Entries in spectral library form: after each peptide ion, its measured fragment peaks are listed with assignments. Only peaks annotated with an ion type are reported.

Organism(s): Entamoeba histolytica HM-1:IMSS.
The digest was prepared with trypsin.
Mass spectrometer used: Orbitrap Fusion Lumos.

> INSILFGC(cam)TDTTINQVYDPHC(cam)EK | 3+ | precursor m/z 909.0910
199.181|3 = IL-CO internal
200.140|5 = a2
201.124|7 = SI internal
202.082|7 = NS internal
211.108|6 = b2-NH3
218.060|3 = GC(cam) internal
227.175|3 = IL internal
228.134|25 = b2
233.165|4 = LF-CO internal
235.119|4 = PH internal
243.109|6 = NQ internal
261.160|3 = LF internal
287.172|3 = a3
296.197|3 = SIL-H2O internal
297.156|36 = b3-H2O
298.140|3 = b3-NH3
314.208|5 = SIL internal
315.167|39 = b3
335.653|3 = y5 2+
365.128|3 = FGC(cam) internal
395.150|3 = PHC(cam) internal
400.256|6 = a4
410.240|14 = b4-H2O
411.224|4 = b4-NH3
428.251|12 = b4
434.134|3 = GC(cam)TD internal
436.186|15 = y3
524.193|5 = PHC(cam)E internal
541.337|3 = b5
573.245|8 = y4
652.287|5 = y5-H2O
670.297|100 = y5
785.324|13 = y6
948.388|26 = y7
1019.432|4 = y17 2+
1047.455|16 = y8
1092.970|4 = y18 2+
1149.515|4 = y19 2+
1158.495|4 = y9-NH3
1175.514|7 = y9
1272.528|4 = y10-NH3
1289.557|25 = y10
1402.642|8 = y11
1503.692|7 = y12
1604.735|4 = y13
1719.760|4 = y14
1820.813|3 = y15
Confidence in the match: 0.99

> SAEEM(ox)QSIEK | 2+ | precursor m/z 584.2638
129.102|21 = y1-H2O
130.086|10 = y1-NH3
131.081|100 = a2
147.113|28 = y1
159.076|63 = b2
201.087|14 = AE internal
258.145|15 = y2-H2O
276.101|6 = M(ox)Q internal
276.155|24 = y2
288.120|11 = b3
389.239|6 = y3
405.144|7 = EM(ox)Q internal
417.162|7 = b4
476.272|21 = y4
586.320|6 = y5-H2O
587.301|11 = y5-NH3
604.328|11 = y5
687.367|10 = y6-CH4SO
751.364|11 = y6
816.408|20 = y7-CH4SO
880.406|17 = y7
945.452|18 = y8-CH4SO
1009.452|23 = y8
Confidence in the match: 0.99

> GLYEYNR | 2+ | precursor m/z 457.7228
102.055|4 = immonium E
112.087|3 = immonium R-NH3
136.076|100 = immonium Y
143.118|78 = a2
158.092|3 = y1-NH3
171.113|12 = b2
175.119|17 = y1
265.118|12 = YE-CO internal
272.135|4 = y2-NH3
278.114|4 = YN internal
289.162|3 = y2
293.113|9 = YE internal
334.175|1 = b3
372.670|2 = y5 2+
435.199|4 = y3-NH3
448.719|3 = precursor-H2O 2+
452.225|38 = y3
563.256|7 = y4-H2O
581.267|42 = y4
726.320|2 = y5-H2O
727.308|2 = y5-NH3
744.329|64 = y5
Confidence in the match: 0.99

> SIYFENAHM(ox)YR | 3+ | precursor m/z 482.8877
173.128|100 = a2
175.119|4 = y1
201.124|11 = b2
249.124|4 = FE-CO internal
277.118|6 = FE internal
283.144|23 = YF-CO internal
311.139|10 = YF internal
338.183|4 = y2
391.161|2 = FEN internal
404.182|7 = y6 2+
421.219|3 = y3-CH4SO
436.704|2 = y7-CH4SO 2+
440.184|2 = YFE internal
459.700|2 = y7-H2O 2+
468.705|4 = y7 2+
485.217|4 = y3
510.239|6 = y8-CH4SO 2+
542.237|10 = y8 2+
558.276|7 = y4-CH4SO
591.770|6 = y9-CH4SO 2+
615.257|2 = y9-NH3 2+
622.276|8 = y4
623.771|7 = y9 2+
629.317|5 = y5-CH4SO
693.313|3 = y5
743.359|11 = y6-CH4SO
807.355|8 = y6
872.400|14 = y7-CH4SO
919.381|2 = y7-NH3
936.398|7 = y7
1019.470|3 = y8-CH4SO
Confidence in the match: 0.99

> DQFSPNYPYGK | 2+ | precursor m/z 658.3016
147.113|15 = y1
186.124|4 = y2-H2O
204.134|19 = y2
207.113|4 = FS-CO internal
212.103|12 = PN internal
216.098|8 = a2
226.083|12 = b2-H2O
227.066|27 = b2-NH3
233.128|5 = YP-CO internal
235.108|11 = FS internal
244.093|100 = b2
261.124|5 = YP internal
318.145|3 = PYG internal
367.198|8 = y3
373.152|3 = b3-H2O
374.134|3 = b3-NH3
375.167|11 = PNY internal
391.161|13 = b3
419.708|9 = y7 2+
446.240|6 = y4-H2O
462.199|4 = SPNY internal
464.250|85 = y4
478.193|4 = b4
627.312|18 = y5
741.356|8 = y6
821.388|6 = y7-NH3
838.408|60 = y7
925.441|40 = y8
1072.508|28 = y9
Confidence in the match: 0.99